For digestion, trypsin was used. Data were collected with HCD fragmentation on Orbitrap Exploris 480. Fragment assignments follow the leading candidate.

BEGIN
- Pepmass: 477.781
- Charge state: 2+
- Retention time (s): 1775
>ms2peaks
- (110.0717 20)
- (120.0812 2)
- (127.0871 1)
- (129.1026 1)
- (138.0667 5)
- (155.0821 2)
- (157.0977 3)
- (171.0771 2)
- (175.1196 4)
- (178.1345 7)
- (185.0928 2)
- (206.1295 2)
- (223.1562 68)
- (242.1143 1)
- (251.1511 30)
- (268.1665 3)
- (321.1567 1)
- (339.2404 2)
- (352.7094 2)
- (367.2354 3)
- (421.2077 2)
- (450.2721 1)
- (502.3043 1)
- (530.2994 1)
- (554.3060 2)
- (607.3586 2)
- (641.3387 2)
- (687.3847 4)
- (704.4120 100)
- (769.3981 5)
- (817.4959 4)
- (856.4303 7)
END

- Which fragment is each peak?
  [(175.12, "y_1"), (607.36, "y_5"), (704.41, "y_6"), (352.71, "y_6^2"), (817.50, "y_7"), (251.15, "b_2"), (321.16, "y_2-NH3"), (687.38, "y_6-NH3"), (223.16, "a_2"), (127.09, "int. PG-CO"), (155.08, "int. PG"), (268.17, "int. IPG"), (367.24, "int. PGLV"), (530.30, "int. PGLVY"), (110.07, "imm(H)")]

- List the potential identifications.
  HIPGLVYR [0.98]

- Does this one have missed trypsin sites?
  Zero.

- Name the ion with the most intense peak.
  The signal at m/z 704.4120 is annotated y_6: the last 6 residues (PGLVYR), charge 1+.

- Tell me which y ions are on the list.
  y1, y5, y6 and y7.

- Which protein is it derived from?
  Alpha-2-HS-glycoprotein (AHSG, A0A8C8WQ10, Panthera leo), residues 21 to 28; number of other genes with the same peptide: 2.